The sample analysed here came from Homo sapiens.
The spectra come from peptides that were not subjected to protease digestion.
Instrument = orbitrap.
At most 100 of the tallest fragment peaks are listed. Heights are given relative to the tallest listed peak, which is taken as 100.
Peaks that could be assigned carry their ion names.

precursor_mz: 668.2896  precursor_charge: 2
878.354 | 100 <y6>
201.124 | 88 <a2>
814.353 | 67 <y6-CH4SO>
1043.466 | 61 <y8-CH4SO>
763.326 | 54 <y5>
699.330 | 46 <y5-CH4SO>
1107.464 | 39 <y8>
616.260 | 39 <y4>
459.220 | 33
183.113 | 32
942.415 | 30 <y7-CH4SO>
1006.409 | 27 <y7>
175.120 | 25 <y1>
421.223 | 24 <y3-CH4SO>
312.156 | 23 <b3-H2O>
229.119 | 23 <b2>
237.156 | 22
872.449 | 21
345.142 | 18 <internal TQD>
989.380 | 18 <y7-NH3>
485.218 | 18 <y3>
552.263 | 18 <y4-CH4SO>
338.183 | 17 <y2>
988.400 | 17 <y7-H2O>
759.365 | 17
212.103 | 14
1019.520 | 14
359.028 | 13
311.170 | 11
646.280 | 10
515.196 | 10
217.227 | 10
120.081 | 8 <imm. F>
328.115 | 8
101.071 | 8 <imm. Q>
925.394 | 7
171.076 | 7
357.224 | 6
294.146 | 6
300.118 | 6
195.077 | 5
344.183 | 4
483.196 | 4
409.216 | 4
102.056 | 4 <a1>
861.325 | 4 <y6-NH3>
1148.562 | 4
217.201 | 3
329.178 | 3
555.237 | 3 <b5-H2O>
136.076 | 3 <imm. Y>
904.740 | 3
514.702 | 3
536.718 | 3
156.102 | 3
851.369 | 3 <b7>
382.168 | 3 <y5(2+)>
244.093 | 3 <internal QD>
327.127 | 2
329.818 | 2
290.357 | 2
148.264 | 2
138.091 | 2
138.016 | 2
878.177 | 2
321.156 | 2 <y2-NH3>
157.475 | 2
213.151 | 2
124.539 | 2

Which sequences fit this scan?
EVTQDFMM[+15.9949]YR, secure, 98%

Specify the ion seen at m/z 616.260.
The m/z 616.260 peak is y4, meaning the last 4 residues (MMYR), charge 1+.

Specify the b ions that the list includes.
b2 and b7.

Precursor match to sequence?
m/z (calc) = 668.2890; error = +0.9 ppm.

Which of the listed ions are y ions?
y1, y2, y3, y4, y5, y6, y7 and y8.